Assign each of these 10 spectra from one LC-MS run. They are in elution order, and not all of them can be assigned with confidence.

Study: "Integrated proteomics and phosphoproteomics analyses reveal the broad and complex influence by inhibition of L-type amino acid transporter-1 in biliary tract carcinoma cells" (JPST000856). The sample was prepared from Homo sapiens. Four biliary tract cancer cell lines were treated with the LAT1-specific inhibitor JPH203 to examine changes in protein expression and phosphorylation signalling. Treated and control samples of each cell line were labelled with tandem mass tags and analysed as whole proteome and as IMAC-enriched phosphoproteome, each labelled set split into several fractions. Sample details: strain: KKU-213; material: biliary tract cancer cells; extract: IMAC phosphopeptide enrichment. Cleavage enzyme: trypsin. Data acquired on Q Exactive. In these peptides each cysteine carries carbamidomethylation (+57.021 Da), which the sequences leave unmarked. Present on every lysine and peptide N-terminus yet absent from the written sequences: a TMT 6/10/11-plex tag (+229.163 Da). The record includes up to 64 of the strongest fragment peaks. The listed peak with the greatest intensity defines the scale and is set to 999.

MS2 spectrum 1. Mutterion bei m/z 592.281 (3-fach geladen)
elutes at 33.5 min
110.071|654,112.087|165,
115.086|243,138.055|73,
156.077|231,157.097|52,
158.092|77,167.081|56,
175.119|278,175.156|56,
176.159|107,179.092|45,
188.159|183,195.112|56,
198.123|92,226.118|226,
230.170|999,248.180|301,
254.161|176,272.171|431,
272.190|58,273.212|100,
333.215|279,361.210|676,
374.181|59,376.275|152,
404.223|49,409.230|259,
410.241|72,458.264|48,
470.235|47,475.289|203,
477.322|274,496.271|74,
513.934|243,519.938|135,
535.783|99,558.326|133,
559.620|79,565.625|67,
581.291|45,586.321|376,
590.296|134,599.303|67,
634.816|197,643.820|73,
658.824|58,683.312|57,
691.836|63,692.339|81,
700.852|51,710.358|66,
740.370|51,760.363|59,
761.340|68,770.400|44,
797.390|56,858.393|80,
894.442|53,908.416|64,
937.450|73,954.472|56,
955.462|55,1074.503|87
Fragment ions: cleaved tag (230.170) | b1 (361.210) | imm H (110.071) | b3 (586.321) | a1 (333.215) | y3 (409.230) | y1 (156.077) | b10-H3PO4²⁺ (634.816) | imm R-NH3 (112.087) | a3 (558.326) | b8²⁺ (535.783) | p-H3PO4³⁺ (559.620) | y12-H3PO4²⁺ (658.824) | b2 (458.264) | b5 (770.400)
Candidate sequences:
1. MPQPSSGRES[Phospho]PRH: 0.95

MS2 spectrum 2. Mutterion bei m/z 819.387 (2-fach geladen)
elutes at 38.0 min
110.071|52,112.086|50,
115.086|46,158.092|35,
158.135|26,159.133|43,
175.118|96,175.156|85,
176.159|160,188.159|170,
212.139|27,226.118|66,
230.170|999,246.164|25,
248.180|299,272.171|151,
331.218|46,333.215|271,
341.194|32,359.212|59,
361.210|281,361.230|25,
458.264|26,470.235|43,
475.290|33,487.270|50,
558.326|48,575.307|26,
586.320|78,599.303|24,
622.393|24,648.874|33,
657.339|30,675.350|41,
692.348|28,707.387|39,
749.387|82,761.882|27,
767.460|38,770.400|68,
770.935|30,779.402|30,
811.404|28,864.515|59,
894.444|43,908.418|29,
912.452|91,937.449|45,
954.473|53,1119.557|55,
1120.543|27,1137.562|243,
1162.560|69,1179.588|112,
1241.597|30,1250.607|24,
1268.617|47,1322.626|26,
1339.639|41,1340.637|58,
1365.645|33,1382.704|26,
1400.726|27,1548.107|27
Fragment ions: cleaved tag (230.170) | b1 (361.210) | a1 (333.215) | y2 (272.171) | y11-H3PO4 (1179.588) | y1 (175.118) | b3 (586.320) | b5 (770.400) | y9-H3PO4 (954.473) | imm R-NH3 (112.086) | a3 (558.326) | b10-H3PO4 (1268.617) | y4-H3PO4 (470.235) | y1-NH3 (158.092) | y3-H3PO4 (341.194) | b2 (458.264)
Candidate sequences:
1. MPQPSSGRES[Phospho]PR: 0.98

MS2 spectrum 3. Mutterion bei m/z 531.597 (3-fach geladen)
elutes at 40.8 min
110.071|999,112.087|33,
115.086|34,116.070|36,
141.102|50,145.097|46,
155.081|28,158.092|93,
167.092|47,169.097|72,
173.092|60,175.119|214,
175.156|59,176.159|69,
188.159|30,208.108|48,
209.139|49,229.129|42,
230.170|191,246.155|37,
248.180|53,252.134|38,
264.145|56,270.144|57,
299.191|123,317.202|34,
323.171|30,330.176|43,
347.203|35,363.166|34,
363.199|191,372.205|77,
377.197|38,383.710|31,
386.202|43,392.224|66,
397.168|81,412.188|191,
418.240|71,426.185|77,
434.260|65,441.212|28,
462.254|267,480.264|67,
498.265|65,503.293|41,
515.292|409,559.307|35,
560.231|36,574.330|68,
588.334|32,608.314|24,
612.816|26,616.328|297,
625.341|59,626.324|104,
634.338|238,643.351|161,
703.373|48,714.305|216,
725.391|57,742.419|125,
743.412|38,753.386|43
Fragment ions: imm H (110.071) | y5 (515.292) | b4-H3PO4 (616.328) | b2-H3PO4 (462.254) | b4 (714.305) | y1 (175.119) | y7-NH3²⁺ (363.199) | cleaved tag (230.170) | y6 (643.351) | y7 (742.419) | y6-NH3 (626.324) | y1-NH3 (158.092) | b1 (397.168) | b5²⁺ (426.185) | int. PA (169.097) | y4 (418.240) | y5-NH3 (498.265) | int. AT (173.092) | y6-H2O (625.341) | y7-NH3 (725.391) | int. PAT (270.144) | int. PA-CO (141.102) | int. AT-CO (145.097) | y3-NH3 (330.176) | b5-H3PO4 (753.386) | y2-NH3 (229.129) | b5-H3PO4²⁺ (377.197) | int. PAT-H2O (252.134) | y2 (246.155) | b2 (560.231) | b3-H3PO4 (559.307) | y3 (347.203) | imm R-NH3 (112.087) | int. PG (155.081)
Candidate sequences:
1. S[Phospho]YPGHVQPATAR: 0.99
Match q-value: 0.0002

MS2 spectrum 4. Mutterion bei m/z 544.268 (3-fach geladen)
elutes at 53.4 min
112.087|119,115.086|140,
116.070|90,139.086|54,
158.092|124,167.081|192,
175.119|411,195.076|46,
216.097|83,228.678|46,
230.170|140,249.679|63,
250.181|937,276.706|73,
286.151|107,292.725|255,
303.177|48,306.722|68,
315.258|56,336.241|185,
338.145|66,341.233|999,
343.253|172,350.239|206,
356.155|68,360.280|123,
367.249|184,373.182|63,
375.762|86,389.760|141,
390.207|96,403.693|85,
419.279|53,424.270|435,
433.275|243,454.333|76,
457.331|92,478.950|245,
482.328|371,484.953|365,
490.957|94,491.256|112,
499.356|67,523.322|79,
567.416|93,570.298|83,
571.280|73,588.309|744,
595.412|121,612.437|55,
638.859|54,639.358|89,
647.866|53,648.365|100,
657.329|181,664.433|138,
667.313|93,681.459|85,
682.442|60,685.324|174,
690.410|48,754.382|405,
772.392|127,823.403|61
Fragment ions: b4-H3PO4²⁺ (341.233) | b2²⁺ (250.181) | y5 (588.309) | y1 (175.119) | y7-H3PO4 (754.382) | b2-NH3 (482.328) | y6-H3PO4 (657.329) | b1 (343.253) | b5-H3PO4²⁺ (389.760) | cleaved tag (230.170) | y1-NH3 (158.092) | b3-NH3 (595.412) | imm R-NH3 (112.087) | y4 (491.256) | y2-NH3 (286.151) | y3 (390.207) | b4-H3PO4 (681.459) | y5-H2O (570.298) | int. SQ (216.097) | y5-NH3 (571.280) | b3²⁺ (306.722) | b2 (499.356) | y3-NH3 (373.182) | a1 (315.258) | b3 (612.437) | y2 (303.177)
Candidate sequences:
1. LRLS[Phospho]PS[Phospho]PTSQR: 0.99
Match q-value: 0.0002

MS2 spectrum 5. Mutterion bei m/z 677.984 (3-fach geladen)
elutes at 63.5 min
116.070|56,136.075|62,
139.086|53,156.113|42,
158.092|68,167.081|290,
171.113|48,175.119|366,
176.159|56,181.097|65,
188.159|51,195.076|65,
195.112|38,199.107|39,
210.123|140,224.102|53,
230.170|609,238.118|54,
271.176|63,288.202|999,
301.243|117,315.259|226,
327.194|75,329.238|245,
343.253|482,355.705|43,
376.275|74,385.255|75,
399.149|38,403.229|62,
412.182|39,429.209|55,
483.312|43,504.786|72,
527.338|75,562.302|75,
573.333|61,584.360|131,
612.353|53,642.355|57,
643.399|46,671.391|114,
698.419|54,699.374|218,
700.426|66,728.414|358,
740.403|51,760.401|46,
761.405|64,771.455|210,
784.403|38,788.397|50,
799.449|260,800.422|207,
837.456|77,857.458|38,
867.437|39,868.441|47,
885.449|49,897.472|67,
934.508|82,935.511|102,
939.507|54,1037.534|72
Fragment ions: y2 (288.202) | cleaved tag (230.170) | b1 (343.253) | y1 (175.119) | b6 (728.414) | b7 (799.449) | a1 (315.259) | y7-H3PO4 (699.374) | a7 (771.455) | y8-H3PO4 (800.422) | b4 (584.360) | b5 (671.391) | b3 (527.338) | y1-NH3 (158.092) | y9-H3PO4 (897.472) | int. PT-H2O (181.097) | y2-NH3 (271.176) | y3 (403.229) | y5 (573.333) | y6-H3PO4 (642.355) | b9-H3PO4 (939.507) | int. AV (171.113) | a5 (643.399) | int. PT (199.107)
Candidate sequences:
1. LPSGSGAAS[Phospho]PTGS[Phospho]AVDIR: 0.98

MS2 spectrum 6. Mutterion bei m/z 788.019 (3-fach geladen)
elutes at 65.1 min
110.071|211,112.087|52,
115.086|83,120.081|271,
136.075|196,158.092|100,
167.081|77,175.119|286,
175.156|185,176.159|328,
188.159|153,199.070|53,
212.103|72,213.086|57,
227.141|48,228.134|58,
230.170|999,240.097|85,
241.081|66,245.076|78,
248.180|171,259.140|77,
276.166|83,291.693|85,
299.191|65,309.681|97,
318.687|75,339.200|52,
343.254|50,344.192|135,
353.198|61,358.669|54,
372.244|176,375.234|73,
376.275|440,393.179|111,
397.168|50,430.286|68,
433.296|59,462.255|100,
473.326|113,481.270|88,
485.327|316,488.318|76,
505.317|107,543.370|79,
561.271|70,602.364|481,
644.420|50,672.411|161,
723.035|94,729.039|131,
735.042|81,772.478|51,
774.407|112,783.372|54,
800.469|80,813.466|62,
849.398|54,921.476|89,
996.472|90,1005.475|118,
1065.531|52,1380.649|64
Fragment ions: cleaved tag (230.170) | y5 (602.364) | y1 (175.119) | imm F (120.081) | imm Y (136.075) | y7 (774.407) | b4-H3PO4²⁺ (393.179) | y1-NH3 (158.092) | b2-H3PO4 (462.255) | b3-H3PO4²⁺ (309.681) | y8 (921.476) | y2 (276.166) | y2-NH3 (259.140) | y4 (488.318) | y3 (375.234) | y15 (1380.649) | b3²⁺ (358.669) | y10 (1065.531) | imm R-NH3 (112.087) | b1 (397.168)
Candidate sequences:
1. S[Phospho]YRS[Phospho]VGGSGGGSFGDNLVTR: 0.85
2. S[Phospho]YRSVGGS[Phospho]GGGSFGDNLVTR: 0.15
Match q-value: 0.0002

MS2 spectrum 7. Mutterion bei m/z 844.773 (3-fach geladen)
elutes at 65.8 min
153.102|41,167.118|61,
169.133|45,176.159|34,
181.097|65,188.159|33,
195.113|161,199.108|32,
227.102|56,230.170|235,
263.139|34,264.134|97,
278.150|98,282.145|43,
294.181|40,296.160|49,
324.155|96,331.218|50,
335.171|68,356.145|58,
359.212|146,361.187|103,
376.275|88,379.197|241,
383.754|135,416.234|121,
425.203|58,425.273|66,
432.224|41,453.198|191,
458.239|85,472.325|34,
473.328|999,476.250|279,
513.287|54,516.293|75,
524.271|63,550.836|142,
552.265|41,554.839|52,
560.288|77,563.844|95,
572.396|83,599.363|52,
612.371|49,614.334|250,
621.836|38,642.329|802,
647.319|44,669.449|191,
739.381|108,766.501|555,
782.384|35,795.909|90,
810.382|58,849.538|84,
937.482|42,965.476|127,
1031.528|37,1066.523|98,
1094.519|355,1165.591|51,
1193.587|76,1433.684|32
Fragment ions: y2 (473.328) | b4 (642.329) | y5 (766.501) | b8 (1094.519) | a4 (614.334) | cleaved tag (230.170) | int. EPPE (453.198) | y4 (669.449) | int. PP (195.113) | b1 (359.212) | y5²⁺ (383.754) | b7 (965.476) | b2 (416.234) | b5 (739.381) | a8 (1066.523) | int. PPT-H2O (278.150) | int. PEP (324.155) | y1 (376.275) | y6-H3PO4 (849.538) | y3 (572.396) | b9 (1193.587) | y6-H3PO4²⁺ (425.273) | int. PT-H2O (181.097) | int. PP-CO (167.118) | int. PEE (356.145) | int. PE (227.102) | b3 (513.287) | a9 (1165.591) | a1 (331.218) | int. PPT (296.160) | y15-NH3²⁺ (937.482) | int. PPEEV (552.265) | int. VPP (294.181) | y9²⁺ (621.836) | y7-NH3 (1031.528) | int. PT (199.108)
Candidate sequences:
1. EGPEPPEEVPPPTT[Phospho]PPVPK: 0.98

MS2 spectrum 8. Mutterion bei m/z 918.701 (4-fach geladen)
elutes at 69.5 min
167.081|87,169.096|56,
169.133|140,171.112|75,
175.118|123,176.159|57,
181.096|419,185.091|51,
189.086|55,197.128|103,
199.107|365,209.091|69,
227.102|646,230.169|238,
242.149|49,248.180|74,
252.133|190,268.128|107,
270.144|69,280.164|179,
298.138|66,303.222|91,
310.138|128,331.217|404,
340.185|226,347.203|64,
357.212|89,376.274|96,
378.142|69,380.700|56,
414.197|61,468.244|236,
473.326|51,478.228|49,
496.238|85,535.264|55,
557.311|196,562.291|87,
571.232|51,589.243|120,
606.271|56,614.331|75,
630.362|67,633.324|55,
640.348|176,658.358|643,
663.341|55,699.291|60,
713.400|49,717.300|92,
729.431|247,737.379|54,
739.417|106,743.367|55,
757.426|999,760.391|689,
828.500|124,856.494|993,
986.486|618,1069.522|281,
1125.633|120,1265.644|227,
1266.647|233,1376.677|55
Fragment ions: b5 (757.426) | b6 (856.494) | y7 (760.391) | int. PE (227.102) | b4 (658.358) | y9 (986.486) | int. PT-H2O (181.096) | b1 (331.217) | int. PT (199.107) | y10-H3PO4 (1069.522) | a5 (729.431) | cleaved tag (230.169) | int. PELQ (468.244) | y12-H3PO4 13C (1266.647) | y12-H3PO4 (1265.644) | int. PEL (340.185) | b3 (557.311) | int. PTA-H2O (252.133) | b4-H2O (640.348) | int. VP-CO (169.133) | a6 (828.500) | y1 (175.118) | int. PSTSTD (589.243) | b9 (1125.633) | b5-H2O (739.417) | int. VP (197.128) | a1 (303.222) | y5 (562.291) | int. PS-H2O (167.081) | int. PTAPE (496.238) | int. PT-CO (171.112) | int. PVT[Phospho] (378.142) | int. PTA (270.144) | int. PE-H2O (209.091) | a4 (630.362) | int. APE (298.138) | y3 (347.203) | int. QPST (414.197) | int. AP (169.096) | y7²⁺ (380.700) | int. ST (189.086) | y7-NH3 (743.367) | y12-H3PO4²⁺ (633.324) | y6 (663.341) | y10-H3PO4²⁺ (535.264) | int. PS (185.091) | int. LQ (242.149)
Candidate sequences:
1. TPETVVPTAPELQPSTSTDQPVT[Phospho]PEPTSQATR: 0.90

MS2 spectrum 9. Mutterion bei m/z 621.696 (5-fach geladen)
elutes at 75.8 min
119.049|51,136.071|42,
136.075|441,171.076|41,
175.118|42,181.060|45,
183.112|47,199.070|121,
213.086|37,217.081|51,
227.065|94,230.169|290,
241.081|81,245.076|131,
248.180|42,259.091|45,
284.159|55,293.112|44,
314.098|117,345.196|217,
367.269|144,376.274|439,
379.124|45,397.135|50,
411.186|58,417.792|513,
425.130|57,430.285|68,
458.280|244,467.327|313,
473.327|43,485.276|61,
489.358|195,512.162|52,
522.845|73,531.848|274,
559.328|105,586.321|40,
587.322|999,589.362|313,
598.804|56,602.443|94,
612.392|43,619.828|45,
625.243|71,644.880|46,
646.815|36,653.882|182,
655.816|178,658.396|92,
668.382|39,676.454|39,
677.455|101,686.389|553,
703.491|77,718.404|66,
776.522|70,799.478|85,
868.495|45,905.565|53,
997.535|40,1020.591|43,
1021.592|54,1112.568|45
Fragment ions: b3 (587.322) | b4 (686.389) | y3²⁺ (417.792) | imm Y (136.075) | y1 (376.274) | y6²⁺ (589.362) | y4²⁺ (467.327) | cleaved tag (230.169) | y5²⁺ (531.848) | b2 (458.280) | b1 (345.196) | y7²⁺ (653.882) | y2²⁺ (367.269) | int. ED (245.076) | a3 (559.328) | int. ED-H2O (227.065) | a4 (658.396) | b5 (799.478) | int. EE-H2O (241.081) | y5-H2O²⁺ (522.845) | a2 (430.285) | y8²⁺ (718.404) | int. ED-CO (217.081) | y7-H2O²⁺ (644.880) | int. EE (259.091) | b8-H3PO4 (1112.568) | b6-H3PO4 (868.495) | int. YE (293.112) | b7-H3PO4 (997.535) | b4-H2O (668.382)
Candidate sequences:
1. DIEVLS[Phospho]EDT[Phospho]DYEEDEVTKK: 0.65
2. DIEVLS[Phospho]EDTDY[Phospho]EEDEVTKK: 0.30

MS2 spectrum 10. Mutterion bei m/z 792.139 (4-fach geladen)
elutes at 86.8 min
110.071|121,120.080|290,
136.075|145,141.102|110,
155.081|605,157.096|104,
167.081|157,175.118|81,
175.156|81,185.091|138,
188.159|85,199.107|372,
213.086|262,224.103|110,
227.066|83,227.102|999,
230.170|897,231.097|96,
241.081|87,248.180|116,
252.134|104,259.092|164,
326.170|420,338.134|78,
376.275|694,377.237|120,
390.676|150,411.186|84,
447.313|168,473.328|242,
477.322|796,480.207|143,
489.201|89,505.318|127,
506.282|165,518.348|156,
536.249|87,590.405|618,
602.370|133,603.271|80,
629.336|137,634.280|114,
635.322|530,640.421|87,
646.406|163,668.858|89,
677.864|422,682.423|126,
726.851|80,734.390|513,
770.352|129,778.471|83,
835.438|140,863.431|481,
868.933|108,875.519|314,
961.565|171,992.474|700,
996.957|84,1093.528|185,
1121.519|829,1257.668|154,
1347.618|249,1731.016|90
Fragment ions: int. EP (227.102) | cleaved tag (230.170) | b7 (1121.519) | y2 (477.322) | b6 (992.474) | y1 (376.275) | y3 (590.405) | int. PG (155.081) | b3 (635.322) | b4 (734.390) | b5 (863.431) | y11-H3PO4²⁺ (677.864) | int. PEV (326.170) | int. EP-CO (199.107) | y6 (875.519) | imm F (120.080) | b9 (1347.618) | a7 (1093.528) | b2 (506.282) | int. EE (259.092) | int. PS-H2O (167.081) | y10-H3PO4 (1257.668) | a5 (835.438) | int. PS (185.091) | y10-H3PO4²⁺ (629.336) | b1 (377.237) | int. PGP (252.134) | int. PS-CO (157.096) | int. EE-CO (231.097) | int. EE-H2O (241.081) | int. PPSE (411.186) | y5 (778.471) | y11²⁺ (726.851)
Candidate sequences:
1. FEEVEEEPEVIPGPPSES[Phospho]PGMLTK: 0.65
2. FEEVEEEPEVIPGPPS[Phospho]ESPGMLTK: 0.30